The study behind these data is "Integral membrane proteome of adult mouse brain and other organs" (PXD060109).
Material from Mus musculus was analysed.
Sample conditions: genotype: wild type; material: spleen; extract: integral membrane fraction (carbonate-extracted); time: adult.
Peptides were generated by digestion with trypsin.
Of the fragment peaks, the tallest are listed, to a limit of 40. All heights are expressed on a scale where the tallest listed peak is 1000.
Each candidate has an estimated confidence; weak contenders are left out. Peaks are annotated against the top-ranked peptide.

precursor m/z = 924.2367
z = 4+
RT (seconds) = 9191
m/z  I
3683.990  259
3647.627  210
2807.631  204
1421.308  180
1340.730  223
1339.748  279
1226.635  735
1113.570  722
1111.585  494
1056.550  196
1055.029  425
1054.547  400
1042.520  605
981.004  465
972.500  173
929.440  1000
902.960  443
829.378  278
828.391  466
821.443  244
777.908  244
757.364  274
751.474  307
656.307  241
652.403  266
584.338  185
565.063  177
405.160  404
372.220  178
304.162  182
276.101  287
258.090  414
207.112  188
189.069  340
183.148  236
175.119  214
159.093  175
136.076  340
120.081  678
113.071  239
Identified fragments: 175.12 (y1), 304.16 (y2), 656.31 (y5), 757.36 (y6), 828.39 (y7), 929.44 (y8), 1042.52 (y9), 1113.57 (y10), 1226.64 (y11), 1339.75 (y12), 777.91 (y14++), 821.44 (y15++), 902.96 (y16++), 981.00 (y18++), 1054.55 (y19++), 189.07 (b2), 276.10 (b3), 972.50 (y18-NH3++), 258.09 (b3-H2O), 405.16 (b4-H2O), 1056.55 (b11-H2O), 120.08 (immonium F), 136.08 (immonium Y)
Proposed sequence: GMSFPIASVALVNSVLFGVYSNTLLALTATSHQER 99%
Chemical formula: C166H265N43O50S | Theoretical neutral mass: 3692.9236 Da | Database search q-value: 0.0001 | Precursor neutral mass: 3692.918 Da